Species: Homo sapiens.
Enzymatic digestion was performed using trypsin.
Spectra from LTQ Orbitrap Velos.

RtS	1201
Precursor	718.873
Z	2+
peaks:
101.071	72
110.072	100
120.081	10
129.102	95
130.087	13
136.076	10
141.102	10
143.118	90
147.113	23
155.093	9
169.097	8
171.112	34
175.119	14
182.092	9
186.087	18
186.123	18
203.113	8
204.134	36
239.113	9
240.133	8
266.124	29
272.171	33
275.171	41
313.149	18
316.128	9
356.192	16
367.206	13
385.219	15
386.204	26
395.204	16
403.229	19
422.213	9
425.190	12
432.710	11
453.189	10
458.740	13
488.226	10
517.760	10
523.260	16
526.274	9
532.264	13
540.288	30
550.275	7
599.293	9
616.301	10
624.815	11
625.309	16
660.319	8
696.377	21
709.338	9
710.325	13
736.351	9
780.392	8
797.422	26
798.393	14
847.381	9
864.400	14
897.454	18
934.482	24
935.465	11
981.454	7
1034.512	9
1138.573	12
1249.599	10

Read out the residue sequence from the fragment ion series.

Precursor neutral mass is 1435.731 Da (m/z 718.873, charge state 2+).

y ions in order from the C-terminus, measured from water plus a proton (19.018):
y1 147.113: +128.095 = K
y2 204.134: +57.021 = G
y3 275.171: +71.037 = A
y4 403.229: +128.058 = Q
y5 540.288: +137.059 = H
y ion 696.377: +156.089 = maybe R, or G + V; order not shown
y ion 797.422: +101.045 = T
y ion 934.482: +137.060 = H
y ion 1138.573: +204.091 = maybe F + G; order not shown
The whole peptide (MH+) lies 298.17 above the last y ion, matching a gap, not read here

b ions, from the N-terminus, starting at a proton (1.007):
b2 171.112: +170.105 = maybe A + V, or G + L/I; order not shown
b4 356.192: +185.080 = maybe A + N, or G + Q; order not shown
b ion 798.393: +442.201 = a gap, not read here
b ion 897.454: +99.061 = V
b ion 1034.512: +137.058 = H

The complement of y 1138.573 lies 128.06 from b 171.112: Q
The complement of y 1138.573 lies 57.02 from b 356.192: G
The complement of y 934.482 lies 147.07 from b 356.192: F
The complement of y 696.377 lies 57.02 from b 798.393: G

Together the steps give <170.105>QGFHTGVHQAGK, with each open stretch written as its mass.

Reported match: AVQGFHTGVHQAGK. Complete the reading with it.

AV accounts for the 170.105 gap (calc. 170.106).
The peptide's calculated mass is 1435.732 Da.

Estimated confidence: 99%
Identified fragments: 101.071 immonium Q; 110.072 immonium H; 120.081 immonium F; 129.102 y1-H2O; 130.087 y1-NH3; 143.118 a2; 147.113 y1; 171.112 b2; 186.087 internal QG; 186.123 y2-H2O; 204.134 y2; 239.113 internal HT; 266.124 internal HQ; 275.171 y3; 356.192 b4; 385.219 y4-H2O; 386.204 y4-NH3; 395.204 internal HTGV; 403.229 y4; 422.213 internal GVHQ; 458.740 y9-H2O++; 517.760 b10++; 523.260 y5-NH3; 540.288 y5; 624.815 y12-H2O++; 625.309 y12-NH3++; 696.377 y7; 797.422 y8; 798.393 b8; 897.454 b9; 934.482 y9; 1034.512 b10; 1138.573 y11; 1249.599 y12-NH3